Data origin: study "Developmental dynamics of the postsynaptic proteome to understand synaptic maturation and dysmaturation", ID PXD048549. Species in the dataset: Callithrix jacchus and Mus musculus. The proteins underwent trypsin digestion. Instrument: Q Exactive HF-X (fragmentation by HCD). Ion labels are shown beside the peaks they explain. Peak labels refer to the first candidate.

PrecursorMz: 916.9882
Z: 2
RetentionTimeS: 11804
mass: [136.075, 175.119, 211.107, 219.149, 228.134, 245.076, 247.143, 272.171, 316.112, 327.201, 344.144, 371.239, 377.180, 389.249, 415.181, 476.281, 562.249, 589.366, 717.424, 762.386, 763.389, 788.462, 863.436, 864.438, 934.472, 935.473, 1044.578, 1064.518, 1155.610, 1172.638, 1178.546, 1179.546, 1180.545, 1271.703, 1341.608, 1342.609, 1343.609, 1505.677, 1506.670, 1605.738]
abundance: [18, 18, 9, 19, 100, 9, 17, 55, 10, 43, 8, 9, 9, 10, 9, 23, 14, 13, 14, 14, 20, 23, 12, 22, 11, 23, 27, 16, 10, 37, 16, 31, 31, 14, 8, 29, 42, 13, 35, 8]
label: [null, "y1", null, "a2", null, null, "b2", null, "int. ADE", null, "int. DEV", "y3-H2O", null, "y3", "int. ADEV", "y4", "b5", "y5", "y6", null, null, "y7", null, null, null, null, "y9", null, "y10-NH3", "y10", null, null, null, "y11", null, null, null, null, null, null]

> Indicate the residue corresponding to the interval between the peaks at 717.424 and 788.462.
Measured gap 71.038 versus residue mass 71.037: a match to alanine (A).

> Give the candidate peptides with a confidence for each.
VFADEVQQQAQLSTIR
Assignment confidence: 0.90
Not ruled out: n/a

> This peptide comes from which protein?
Eukaryotic translation initiation factor 3 subunit L (EIF3L, A0A8I3WEP8, Callithrix jacchus), residues 489 to 504; it is shared, with other genes numbering 1.